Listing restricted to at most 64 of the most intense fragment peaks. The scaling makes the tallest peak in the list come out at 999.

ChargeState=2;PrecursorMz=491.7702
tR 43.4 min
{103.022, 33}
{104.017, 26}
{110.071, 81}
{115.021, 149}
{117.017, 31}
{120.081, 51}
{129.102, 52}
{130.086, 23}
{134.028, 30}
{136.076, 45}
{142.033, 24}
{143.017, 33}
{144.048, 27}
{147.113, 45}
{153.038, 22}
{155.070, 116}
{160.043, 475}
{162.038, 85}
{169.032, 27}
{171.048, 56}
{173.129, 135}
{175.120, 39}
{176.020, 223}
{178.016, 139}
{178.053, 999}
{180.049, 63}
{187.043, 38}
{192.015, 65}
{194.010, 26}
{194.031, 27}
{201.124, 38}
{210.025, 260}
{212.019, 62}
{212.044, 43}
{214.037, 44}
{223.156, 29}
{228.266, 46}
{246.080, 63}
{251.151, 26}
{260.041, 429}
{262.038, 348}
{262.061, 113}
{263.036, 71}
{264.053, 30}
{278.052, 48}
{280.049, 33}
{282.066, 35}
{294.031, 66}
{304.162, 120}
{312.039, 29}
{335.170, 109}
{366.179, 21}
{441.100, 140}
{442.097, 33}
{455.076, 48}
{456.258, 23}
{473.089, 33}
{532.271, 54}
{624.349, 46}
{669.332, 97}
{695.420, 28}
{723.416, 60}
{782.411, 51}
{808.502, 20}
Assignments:
m/z 175.120: y1+
m/z 304.162: y2+
m/z 532.271: y4+
m/z 669.332: y5+
m/z 335.170: y5++
m/z 782.411: y6+
m/z 201.124: b2+
m/z 173.129: a2+
m/z 110.071: imm H
Best hit: SIIHIDER
Chance of being right: 90%
Runners-up: none
Modifications: none; Elemental formula: C42H71N13O14; Explained intensity: 12%; Cleavages seen: 5 of 7; Residues whose order the peaks leave open: S1-I2, I5-D6

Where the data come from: The sample comes from Temnothorax nylanderi. The digest was prepared with trypsin. Data were collected with HCD fragmentation on Q Exactive HF.